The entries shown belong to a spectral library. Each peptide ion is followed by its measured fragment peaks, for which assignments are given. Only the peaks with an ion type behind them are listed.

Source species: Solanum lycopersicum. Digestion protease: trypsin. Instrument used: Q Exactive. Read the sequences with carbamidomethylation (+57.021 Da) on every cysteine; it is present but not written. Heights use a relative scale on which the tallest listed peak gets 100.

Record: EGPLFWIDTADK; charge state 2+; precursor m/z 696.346
848.417; 100 <y7+>
266.114; 82 <b3-H2O+>
995.483; 73 <y8+>
549.253; 48 <y5+>
662.334; 43 <y6+>
183.149; 34 <int PL-CO>
120.081; 31 <F immonium>
434.227; 31 <y4+>
211.145; 26 <int PL>
379.199; 20 <b4-H2O+>
129.102; 19 <y1-H2O+>
262.140; 19 <y2+>
284.125; 18 <b3+>
147.112; 14 <y1+>
229.119; 8 <int ID>
334.155; 8 <int FW>
1108.567; 7 <y9+>
333.176; 7 <y3+>
155.082; 6 <int GP>
272.175; 6 <int WI-CO>
201.123; 6 <int ID-CO>
130.086; 5 <y1-NH3+>
187.071; 5 <b2+>
159.092; 5 <W immonium>
300.169; 5 <int WI>
358.215; 5 <int PLF>
127.086; 5 <int GP-CO>
Conf.: 99%